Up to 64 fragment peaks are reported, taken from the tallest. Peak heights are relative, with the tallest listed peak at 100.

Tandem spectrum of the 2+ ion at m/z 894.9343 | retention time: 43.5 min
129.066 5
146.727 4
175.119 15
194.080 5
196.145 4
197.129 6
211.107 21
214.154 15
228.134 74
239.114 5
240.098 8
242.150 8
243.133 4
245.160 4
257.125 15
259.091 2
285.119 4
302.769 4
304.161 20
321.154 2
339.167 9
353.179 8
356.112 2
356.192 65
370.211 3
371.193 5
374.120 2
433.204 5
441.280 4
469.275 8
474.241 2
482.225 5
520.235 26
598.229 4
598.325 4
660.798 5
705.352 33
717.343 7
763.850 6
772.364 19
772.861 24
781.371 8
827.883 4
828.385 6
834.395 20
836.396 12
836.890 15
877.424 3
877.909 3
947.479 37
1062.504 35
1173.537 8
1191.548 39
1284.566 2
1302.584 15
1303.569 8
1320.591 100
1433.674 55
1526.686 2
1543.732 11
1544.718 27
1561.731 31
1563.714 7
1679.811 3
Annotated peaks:
175.119 → y1
304.161 → y2
433.204 → y3
520.235 → y4
705.352 → y5
834.395 → y6
947.479 → y7
474.241 → y7++
1062.504 → y8
1191.548 → y9
1320.591 → y10
660.798 → y10++
1433.674 → y11
717.343 → y11++
1561.731 → y12
781.371 → y12++
228.134 → b2
356.192 → b3
469.275 → b4
598.325 → b5
1173.537 → y9-H2O
1302.584 → y10-H2O
1303.569 → y10-NH3
1543.732 → y12-H2O
1544.718 → y12-NH3
772.364 → y12-H2O++
772.861 → y12-NH3++
836.396 → y13-H2O++
836.890 → y13-NH3++
211.107 → b2-NH3
339.167 → b3-NH3
441.280 → a4
214.154 → internal QI-CO
242.150 → internal QI
243.133 → internal IE
257.125 → internal QQ
259.091 → internal EE
353.179 → internal QIE-H2O
356.112 → internal EED-H2O
370.211 → internal QQI
371.193 → internal QIE
374.120 → internal EED
Putative peptide: VQQIEEDLEK(cam)SEER
How sure: probable
Modifications: carbamidomethylation on K10; Matched intensity: 90%; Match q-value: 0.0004; From protein: Tropomyosin-2 (Tm2, P09491); Taxon: Drosophila melanogaster; Measured neutral mass: 1787.854 Da; Residues whose order the peaks leave open: V1-Q2

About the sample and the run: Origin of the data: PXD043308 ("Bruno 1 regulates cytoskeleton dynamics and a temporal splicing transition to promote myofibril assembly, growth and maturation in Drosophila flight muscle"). Sample: Drosophila melanogaster. The sample: material: flight muscle. The protease here was trypsin. Instrument = Q Exactive HF; fragmentation = HCD.